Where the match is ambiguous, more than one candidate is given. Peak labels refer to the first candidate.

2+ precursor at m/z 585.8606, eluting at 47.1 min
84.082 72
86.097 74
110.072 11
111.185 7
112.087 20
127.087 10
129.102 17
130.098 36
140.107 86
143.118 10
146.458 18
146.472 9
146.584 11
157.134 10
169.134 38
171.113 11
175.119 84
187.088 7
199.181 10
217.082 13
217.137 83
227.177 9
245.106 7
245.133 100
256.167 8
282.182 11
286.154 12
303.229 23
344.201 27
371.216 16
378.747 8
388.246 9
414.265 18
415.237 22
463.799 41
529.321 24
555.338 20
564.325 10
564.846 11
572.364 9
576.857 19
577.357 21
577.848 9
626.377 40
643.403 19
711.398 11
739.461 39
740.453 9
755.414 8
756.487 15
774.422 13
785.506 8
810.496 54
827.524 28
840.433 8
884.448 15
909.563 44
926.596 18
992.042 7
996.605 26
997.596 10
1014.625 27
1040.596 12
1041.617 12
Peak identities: 245.133 (b2), 175.119 (y1), 217.137 (a2), 86.097 (imm L/I), 810.496 (y7-NH3), 909.563 (y8-NH3), 463.799 (y8²⁺), 626.377 (y5-NH3), 739.461 (y6-NH3), 827.524 (y7), 344.201 (b3), 996.605 (b9), 529.321 (y9²⁺), 415.237 (b4), 577.357 (parent-H2O²⁺ iso1), 555.338 (y4-NH3), 112.087 (imm R-NH3), 643.403 (y5), 576.857 (parent-H2O²⁺), 414.265 (y7²⁺), 926.596 (y8), 371.216 (y3-NH3), 756.487 (y6), 171.113 (int VA), 143.118 (int VA-CO), 388.246 (y3), 572.364 (y4), 378.747 (y6²⁺), 256.167 (int AK[Propionyl])
Rank 1: LMVALAK[Propionyl]GRR 0.90
PTMs: propionylation on K7
Calculated mass: 1169.7067 Da
Explained intensity: 61%
Bonds covered: 8 of 9
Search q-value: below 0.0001
Precursor neutral mass: 1169.707 Da
Residues the ladder does not order: G8-R9

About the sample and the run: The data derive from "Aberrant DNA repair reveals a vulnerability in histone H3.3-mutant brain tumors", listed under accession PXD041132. The sample analysed here came from Homo sapiens. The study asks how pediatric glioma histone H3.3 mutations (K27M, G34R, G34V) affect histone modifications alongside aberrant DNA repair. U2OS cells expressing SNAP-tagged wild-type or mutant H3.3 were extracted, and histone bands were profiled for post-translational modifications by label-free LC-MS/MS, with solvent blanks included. The sample: strain: U2OS; material: cells (histone gel bands from total extract). The proteins were cleaved with trypsin. Mass spectrometer: Q Exactive HF. Fragmentation method: HCD.